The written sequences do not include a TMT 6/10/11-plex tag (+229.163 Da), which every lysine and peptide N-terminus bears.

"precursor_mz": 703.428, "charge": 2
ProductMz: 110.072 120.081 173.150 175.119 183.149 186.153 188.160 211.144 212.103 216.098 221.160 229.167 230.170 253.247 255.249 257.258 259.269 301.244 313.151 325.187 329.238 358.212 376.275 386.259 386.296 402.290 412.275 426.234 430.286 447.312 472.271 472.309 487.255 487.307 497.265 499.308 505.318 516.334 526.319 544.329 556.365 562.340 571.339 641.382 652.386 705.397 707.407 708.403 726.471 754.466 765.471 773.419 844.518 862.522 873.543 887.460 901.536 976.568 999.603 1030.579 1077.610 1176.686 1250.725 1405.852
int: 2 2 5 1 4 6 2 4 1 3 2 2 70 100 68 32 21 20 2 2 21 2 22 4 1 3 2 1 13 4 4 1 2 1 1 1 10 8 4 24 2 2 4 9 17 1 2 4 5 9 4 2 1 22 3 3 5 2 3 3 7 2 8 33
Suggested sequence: VTNPLFEK
P(correct): 0.99
Formula: C60[13C]8H110N12[15N]2O17
Explained intensity: 52%
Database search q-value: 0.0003
Stretches of unproven order: none
Fragment matches:
| m/z | ion |
|---|---|
| 376.275 | y1 |
| 505.318 | y2 |
| 652.386 | y3 |
| 765.471 | y4 |
| 862.522 | y5 |
| 976.568 | y6 |
| 1077.610 | y7 |
| 329.238 | b1 |
| 430.286 | b2 |
| 544.329 | b3 |
| 641.382 | b4 |
| 754.466 | b5 |
| 901.536 | b6 |
| 1030.579 | b7 |
| 487.307 | y2-H2O |
| 844.518 | y5-H2O |
| 412.275 | b2-H2O |
| 526.319 | b3-H2O |
| 301.244 | a1 |
| 402.290 | a2 |
| 516.334 | a3 |
| 726.471 | a5 |
| 873.543 | a6 |
| 1405.852 | prec |
| 313.151 | internal TNP |
| 325.187 | internal NPL |
| 358.212 | internal PLF |
| 426.234 | internal TNPL |
| 487.255 | internal PLFE |
| 120.081 | F immonium |
| 230.170 | intact tag |

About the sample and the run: The sample analysed here came from Lathyrus oleraceus subsp. oleraceus. The sample: material: seed protein isolate. Peptides were produced with trypsin as the protease. Acquisition instrument: Q Exactive.